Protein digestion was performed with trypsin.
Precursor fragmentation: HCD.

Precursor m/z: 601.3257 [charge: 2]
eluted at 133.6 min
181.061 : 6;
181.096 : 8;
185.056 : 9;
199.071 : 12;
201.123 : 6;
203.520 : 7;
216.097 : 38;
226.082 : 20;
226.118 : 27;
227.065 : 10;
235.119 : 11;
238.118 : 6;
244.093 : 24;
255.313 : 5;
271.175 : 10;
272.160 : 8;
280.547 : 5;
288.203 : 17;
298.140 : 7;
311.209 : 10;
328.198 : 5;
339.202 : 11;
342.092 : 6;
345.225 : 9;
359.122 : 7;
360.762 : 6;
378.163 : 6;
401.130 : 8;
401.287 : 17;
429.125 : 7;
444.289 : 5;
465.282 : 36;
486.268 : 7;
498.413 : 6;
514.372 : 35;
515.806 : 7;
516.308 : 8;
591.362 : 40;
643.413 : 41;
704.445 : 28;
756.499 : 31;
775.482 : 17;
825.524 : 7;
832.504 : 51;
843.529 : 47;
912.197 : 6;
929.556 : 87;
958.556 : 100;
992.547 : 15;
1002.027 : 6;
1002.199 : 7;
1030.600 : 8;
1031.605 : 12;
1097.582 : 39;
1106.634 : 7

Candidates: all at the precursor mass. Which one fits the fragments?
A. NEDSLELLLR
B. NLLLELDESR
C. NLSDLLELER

Candidate A, NEDSLELLLR. Counting the matched b and y ions gives 9 for A, 0 for B and 0 for C.

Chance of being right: 99%
Peak annotations: int. SL (201.12); a2 (216.10); b2-H2O (226.08); b2-NH3 (227.07); b2 (244.09); y2-NH3 (271.18); y2 (288.20); b3-NH3 (342.09); b3 (359.12); y3 (401.29); b4-NH3 (429.13); y4 (514.37); y5 (643.41); y6 (756.50); y7-H2O (825.52); y7 (843.53); y8 (958.56)
Looks chimeric with: AVTPGALFVAVR (2+), giving b3 (272.16); y3 (345.23); y5 (591.36); y6 (704.45); y7 (775.48); y8 (832.50); y9 (929.56); y10 (1030.60)